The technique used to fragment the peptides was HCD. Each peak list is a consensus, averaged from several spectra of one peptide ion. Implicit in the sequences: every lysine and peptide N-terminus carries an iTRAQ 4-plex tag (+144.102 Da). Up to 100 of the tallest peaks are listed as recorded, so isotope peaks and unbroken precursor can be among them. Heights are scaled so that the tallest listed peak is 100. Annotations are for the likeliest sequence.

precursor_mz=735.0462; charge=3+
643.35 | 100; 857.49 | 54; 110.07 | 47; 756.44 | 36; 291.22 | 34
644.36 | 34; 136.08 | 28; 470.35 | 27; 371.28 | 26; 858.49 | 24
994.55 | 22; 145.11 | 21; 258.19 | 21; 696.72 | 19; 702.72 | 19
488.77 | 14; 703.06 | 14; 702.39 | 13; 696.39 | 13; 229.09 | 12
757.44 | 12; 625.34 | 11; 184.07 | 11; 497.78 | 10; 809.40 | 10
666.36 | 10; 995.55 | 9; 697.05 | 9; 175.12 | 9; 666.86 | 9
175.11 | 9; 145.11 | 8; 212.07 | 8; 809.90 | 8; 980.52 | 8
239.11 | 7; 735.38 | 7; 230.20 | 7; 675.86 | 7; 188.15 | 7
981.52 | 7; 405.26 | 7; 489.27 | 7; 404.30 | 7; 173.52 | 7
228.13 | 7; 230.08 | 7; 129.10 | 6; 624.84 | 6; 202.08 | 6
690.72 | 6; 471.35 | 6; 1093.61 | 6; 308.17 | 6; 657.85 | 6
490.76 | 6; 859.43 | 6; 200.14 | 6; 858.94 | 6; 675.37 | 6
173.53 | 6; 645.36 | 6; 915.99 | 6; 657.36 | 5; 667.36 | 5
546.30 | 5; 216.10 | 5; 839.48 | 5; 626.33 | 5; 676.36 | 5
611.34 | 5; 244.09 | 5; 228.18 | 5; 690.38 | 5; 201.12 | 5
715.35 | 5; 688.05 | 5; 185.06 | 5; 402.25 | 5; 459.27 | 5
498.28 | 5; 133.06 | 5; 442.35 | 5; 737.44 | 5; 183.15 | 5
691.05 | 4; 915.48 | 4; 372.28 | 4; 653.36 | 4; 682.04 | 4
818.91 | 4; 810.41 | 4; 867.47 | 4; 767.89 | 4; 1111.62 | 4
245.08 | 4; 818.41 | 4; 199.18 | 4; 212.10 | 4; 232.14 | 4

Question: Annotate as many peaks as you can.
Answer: 175.12 [y1 +R], 232.14 [y2 +G], 402.25 [y4 +AV], 459.27 [y5 +G], 546.30 [y6 +S], 643.35 [y7 +P], 756.44 [y8 +L], 857.49 [y9 +T], 994.55 [y10 +H], 497.78 [y10++], 611.34 [y12++ +NL], 675.86 [y13++ +E], 258.19 [b1 +I], 371.28 [b2 +I], 470.35 [b3 +V], 625.34 [y7-H2O], 626.33 [y7-NH3], 839.48 [y9-H2O], 488.77 [y10-H2O++], 767.89 [y15-H3PO4++], 818.41 [y16-H3PO4++], 1111.62 [b9-H3PO4], 624.84 [b10-H3PO4++], 675.37 [b11-H3PO4++], 715.35 [b11-H2O++], 230.20 [a1], 442.35 [a3], 702.39 [precursor-H3PO4+++], 200.14 [internal NL-CO], 201.12 [internal VT], 216.10 [internal SGA], 228.13 [internal NL], 239.11 [internal HT], 244.09 [internal EN], 245.08 [internal DE], 110.07 [imm. H], 145.11 [whole tag], 372.28 [b2 isotope], 471.35 [b3 isotope], 489.27 [y10-H2O++ isotope], 498.28 [y10++ isotope], 644.36 [y7 isotope], 645.36 [y7 2nd isotope], 676.36 [y13++ isotope], 702.72 [precursor-H3PO4+++ isotope], 703.06 [precursor-H3PO4+++ 2nd isotope], 757.44 [y8 isotope], 818.91 [y16-H3PO4++ isotope], 858.49 [y9 isotope], 995.55 [y10 isotope]

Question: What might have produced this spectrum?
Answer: IIVTS(+79.97)DENLHTLPSGAVGR
Certainty: 98%
Other possibilities: none found

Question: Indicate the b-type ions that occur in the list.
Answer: b1, b2 and b3.

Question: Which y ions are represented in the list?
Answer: y1, y2, y4, y5, y6, y7, y8, y9, y10, y12 and y13.

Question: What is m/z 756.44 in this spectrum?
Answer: The identity of the m/z 756.44 peak is y8: the last 8 residues (LPSGAVGR), charge 1+.